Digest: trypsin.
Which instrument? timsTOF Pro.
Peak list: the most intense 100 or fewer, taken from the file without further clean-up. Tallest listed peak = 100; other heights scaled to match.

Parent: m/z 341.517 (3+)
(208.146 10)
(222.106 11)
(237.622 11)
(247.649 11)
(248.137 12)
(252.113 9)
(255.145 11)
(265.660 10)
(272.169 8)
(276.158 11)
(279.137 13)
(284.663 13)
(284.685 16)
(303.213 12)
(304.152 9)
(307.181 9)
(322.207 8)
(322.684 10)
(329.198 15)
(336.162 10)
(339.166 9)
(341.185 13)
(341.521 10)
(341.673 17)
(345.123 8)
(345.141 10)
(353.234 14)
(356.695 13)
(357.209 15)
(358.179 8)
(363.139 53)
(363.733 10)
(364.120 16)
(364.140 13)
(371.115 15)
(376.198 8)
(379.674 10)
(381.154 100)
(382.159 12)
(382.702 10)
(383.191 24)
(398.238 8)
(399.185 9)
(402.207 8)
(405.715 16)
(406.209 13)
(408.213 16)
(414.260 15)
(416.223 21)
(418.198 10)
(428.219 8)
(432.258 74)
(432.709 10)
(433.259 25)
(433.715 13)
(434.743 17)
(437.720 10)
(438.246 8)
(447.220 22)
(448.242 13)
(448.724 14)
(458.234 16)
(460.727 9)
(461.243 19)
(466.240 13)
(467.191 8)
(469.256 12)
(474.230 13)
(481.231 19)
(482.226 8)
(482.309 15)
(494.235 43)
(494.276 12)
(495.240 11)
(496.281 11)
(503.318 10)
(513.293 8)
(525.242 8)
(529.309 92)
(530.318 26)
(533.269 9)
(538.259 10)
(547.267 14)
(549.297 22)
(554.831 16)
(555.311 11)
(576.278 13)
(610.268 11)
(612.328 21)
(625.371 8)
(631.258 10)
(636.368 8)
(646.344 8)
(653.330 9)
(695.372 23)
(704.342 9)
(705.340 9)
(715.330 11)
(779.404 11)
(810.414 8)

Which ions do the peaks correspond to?
303.213 = y2, 432.258 = y3, 529.309 = y4, 252.113 = b2, 381.154 = b3, 494.235 = b4, 625.371 = y5-NH3, 363.139 = b3-H2O, 364.120 = b3-NH3, 466.240 = a4, 341.521 = prec^3+, 364.140 = b3-H2O iso1, 382.159 = b3 iso1, 433.259 = y3 iso1, 495.240 = b4 iso1

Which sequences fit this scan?
HNELPEKR (90%)

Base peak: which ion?
m/z 381.154 is identified as b3, representing the first 3 residues (HNE), charge 1+.

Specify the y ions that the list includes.
y2, y3 and y4.

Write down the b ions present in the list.
b2, b3 and b4.